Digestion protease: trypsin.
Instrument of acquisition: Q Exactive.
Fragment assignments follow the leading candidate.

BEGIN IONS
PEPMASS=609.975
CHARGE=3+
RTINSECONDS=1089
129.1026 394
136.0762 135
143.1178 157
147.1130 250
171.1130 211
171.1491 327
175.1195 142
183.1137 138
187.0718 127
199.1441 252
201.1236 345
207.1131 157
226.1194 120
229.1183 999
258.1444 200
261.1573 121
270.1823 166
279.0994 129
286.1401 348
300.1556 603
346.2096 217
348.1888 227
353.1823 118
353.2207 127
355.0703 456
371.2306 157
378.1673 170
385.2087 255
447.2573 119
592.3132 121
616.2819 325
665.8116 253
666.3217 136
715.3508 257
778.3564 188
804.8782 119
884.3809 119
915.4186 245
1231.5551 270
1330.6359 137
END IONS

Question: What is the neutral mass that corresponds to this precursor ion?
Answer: 1826.903 Da, found by subtracting 1.00728 from the m/z and multiplying the difference by 3.

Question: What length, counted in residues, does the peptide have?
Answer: A total of 17 residues.

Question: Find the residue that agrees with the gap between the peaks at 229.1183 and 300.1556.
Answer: The step is 71.0373; alanine (A) has residue mass 71.0371 and matches it.

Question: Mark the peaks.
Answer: y1 +K 147.11; y2 +N 261.16; y3 +S 348.19; y4 +V 447.26; y7 +SDE 778.36; y8 +H 915.42; y11 +STQ 1231.56; y11²⁺ 616.28; y12 +V 1330.64; y12²⁺ 665.81; y13²⁺ +V 715.35; b2 +ID 229.12; b3 +A 300.16; y1-H2O 129.10; a2 201.12; internal-AV-CO 143.12; internal-AV 171.11; internal-VV-CO 171.15; internal-DA 187.07; internal-VV 199.14; internal-AVV 270.18; internal-DAV 286.14; internal-DAVV 385.21

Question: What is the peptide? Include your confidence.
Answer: IDAVVVSTQHSDEVSNK, probability 0.99

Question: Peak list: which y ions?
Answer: y1, y2, y3, y4, y7, y8, y11, y12 and y13.

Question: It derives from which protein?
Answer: S-adenosylmethionine synthase (metK, Q1CY83), residues 179 to 195.

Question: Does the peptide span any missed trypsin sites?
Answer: There are none.